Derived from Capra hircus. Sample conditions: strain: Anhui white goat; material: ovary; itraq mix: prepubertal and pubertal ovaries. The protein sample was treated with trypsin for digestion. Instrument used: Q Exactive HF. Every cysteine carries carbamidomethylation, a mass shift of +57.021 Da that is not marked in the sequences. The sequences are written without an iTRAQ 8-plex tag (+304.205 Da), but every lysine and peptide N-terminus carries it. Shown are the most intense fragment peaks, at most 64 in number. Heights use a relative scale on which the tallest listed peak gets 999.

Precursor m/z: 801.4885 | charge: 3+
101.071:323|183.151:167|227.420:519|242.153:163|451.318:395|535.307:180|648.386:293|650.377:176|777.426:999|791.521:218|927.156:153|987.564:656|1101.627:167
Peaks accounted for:
y1	451.32
y4	791.52
b2	535.31
b3	648.39
b4	777.43
b6	987.56
Imm-Q	101.07
Candidate peptides:
1. ETLEPLIQAAQLLQVK (prob. 0.90)
Modified residues: only the fixed ones | Theoretical neutral mass: 2401.4406 Da | Precursor error: +1.3 ppm | Matched intensity: 69% | Backbone bonds with an ion: 6 of 15 | Observed mass: 2401.444 Da | Order taken from the database: E1-T2, P5-L6, I7-L12, L13-V15